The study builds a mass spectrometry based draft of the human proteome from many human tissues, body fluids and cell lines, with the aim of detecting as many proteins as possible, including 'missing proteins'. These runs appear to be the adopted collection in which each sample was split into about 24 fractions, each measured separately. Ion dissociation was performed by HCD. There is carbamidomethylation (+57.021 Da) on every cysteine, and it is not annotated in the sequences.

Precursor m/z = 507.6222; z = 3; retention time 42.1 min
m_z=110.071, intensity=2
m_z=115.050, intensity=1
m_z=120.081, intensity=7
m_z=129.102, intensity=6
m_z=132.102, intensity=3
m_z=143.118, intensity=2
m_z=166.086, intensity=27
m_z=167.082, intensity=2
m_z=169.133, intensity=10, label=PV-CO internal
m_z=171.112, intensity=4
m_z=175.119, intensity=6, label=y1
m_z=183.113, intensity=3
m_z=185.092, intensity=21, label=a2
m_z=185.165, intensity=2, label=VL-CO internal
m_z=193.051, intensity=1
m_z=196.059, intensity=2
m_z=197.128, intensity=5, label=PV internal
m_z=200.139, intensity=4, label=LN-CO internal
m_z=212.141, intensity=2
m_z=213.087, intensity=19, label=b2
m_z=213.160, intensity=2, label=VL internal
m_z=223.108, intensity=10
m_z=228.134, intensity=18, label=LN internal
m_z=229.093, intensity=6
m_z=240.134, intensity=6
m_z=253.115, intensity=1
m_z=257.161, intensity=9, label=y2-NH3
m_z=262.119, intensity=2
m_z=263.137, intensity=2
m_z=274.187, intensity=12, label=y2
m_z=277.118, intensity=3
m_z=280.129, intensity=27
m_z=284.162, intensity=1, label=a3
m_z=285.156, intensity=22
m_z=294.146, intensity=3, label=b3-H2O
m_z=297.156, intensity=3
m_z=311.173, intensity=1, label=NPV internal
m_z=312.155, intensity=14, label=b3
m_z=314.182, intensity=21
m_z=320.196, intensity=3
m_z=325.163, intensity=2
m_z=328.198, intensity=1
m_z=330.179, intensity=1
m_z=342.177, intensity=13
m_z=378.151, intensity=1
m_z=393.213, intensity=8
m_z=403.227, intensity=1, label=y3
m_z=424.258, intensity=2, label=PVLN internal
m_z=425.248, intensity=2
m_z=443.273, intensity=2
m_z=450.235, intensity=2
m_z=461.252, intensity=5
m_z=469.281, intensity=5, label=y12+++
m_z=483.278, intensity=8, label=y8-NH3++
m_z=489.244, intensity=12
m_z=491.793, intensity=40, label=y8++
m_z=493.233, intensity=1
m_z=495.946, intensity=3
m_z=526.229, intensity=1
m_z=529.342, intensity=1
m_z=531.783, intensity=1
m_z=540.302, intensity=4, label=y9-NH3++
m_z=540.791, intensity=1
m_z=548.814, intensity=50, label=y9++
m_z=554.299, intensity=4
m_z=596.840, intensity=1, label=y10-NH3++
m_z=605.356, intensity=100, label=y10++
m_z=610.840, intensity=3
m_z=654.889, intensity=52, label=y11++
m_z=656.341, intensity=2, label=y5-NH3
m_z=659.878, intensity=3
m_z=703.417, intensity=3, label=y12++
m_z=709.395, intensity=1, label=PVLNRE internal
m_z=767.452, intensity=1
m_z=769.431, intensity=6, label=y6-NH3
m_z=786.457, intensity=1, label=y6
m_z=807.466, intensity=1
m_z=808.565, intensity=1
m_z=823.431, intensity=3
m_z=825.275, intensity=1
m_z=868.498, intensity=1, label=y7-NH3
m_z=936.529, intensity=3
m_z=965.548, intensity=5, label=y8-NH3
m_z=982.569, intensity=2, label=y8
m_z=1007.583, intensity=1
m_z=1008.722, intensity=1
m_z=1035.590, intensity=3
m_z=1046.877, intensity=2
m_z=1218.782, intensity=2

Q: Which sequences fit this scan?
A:
#1 DPVLNPVLNREVR	firm, 99%